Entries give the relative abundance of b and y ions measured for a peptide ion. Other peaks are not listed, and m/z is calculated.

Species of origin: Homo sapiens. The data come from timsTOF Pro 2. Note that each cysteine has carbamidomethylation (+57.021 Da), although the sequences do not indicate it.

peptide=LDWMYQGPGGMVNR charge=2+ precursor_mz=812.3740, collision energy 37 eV
289.162 13 y2
388.230 24 y3
415.198 41 b3
546.238 43 b4
576.292 5 y5
633.314 12 y6
709.301 22 b5
730.366 25 y7
787.388 100 y8
837.360 16 b6
894.381 13 b7
915.447 14 y9
1078.510 16 y10
1209.550 6 y11
1236.518 23 b11

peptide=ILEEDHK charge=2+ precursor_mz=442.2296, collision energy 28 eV
227.175 10 b2
284.172 36 y2
399.199 32 y3
528.241 31 y4
657.284 62 y5
770.368 100 y6

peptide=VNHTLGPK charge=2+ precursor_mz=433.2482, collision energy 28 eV
244.166 51 y2
301.187 77 y3
351.178 48 b3
414.271 65 y4
452.225 30 b4
515.319 100 y5
622.331 51 b6
652.378 94 y6
719.383 31 b7
766.421 83 y7

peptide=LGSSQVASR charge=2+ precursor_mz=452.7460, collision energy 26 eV
258.145 35 b3
262.151 33 y2
333.188 25 y3
432.257 36 y4
473.235 11 b5
560.315 19 y5
647.347 75 y6
734.379 42 y7
791.401 100 y8

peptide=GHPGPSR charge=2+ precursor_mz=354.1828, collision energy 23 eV
262.151 58 y2
292.140 42 b3
359.204 39 y3
416.225 100 y4
446.215 46 b5

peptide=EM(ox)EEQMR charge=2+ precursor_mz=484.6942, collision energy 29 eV
277.085 10 b2
306.159 62 y2
406.128 8 b3
434.218 55 y3
563.261 86 y4
692.303 100 y5
839.339 19 y6

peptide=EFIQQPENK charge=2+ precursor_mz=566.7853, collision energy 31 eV
261.156 54 y2
277.118 45 b2
390.198 18 y3
390.202 14 b3
487.251 100 y4
518.261 14 b4
615.310 62 y5
646.320 13 b5
743.368 38 y6
743.372 12 b6
856.452 19 y7
1003.521 27 y8

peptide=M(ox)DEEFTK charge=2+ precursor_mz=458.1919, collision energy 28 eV
263.070 98 b2
392.112 50 b3
395.229 100 y3
521.155 96 b4
524.271 52 y4
653.314 92 y5
768.341 96 y6

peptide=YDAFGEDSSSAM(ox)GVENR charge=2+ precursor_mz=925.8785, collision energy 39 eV
279.098 58 b2
289.162 59 y2
350.135 100 b3
418.204 82 y3
497.203 51 b4
517.273 14 y4
554.225 41 b5
574.294 34 y5
683.267 44 b6
721.330 58 y6
792.367 32 y7
798.294 14 b7
879.399 38 y8
885.326 38 b8
966.431 21 y9
1059.390 44 b10
1130.427 33 b11
1168.490 32 y11
1277.463 29 b12
1297.532 14 y12
1354.554 16 y13

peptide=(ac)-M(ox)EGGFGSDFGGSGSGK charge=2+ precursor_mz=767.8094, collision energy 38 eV
204.134 8 y2
319.096 19 b2
348.188 33 y4
376.117 69 b3
433.139 100 b4
435.220 17 y5
492.241 55 y6
549.263 48 y7
580.207 38 b5
637.229 32 b6
696.331 20 y8
724.261 30 b7
811.358 35 y9
898.390 18 y10
955.412 44 y11
1102.480 32 y12
1159.501 30 y13
1216.523 17 y14
1345.566 28 y15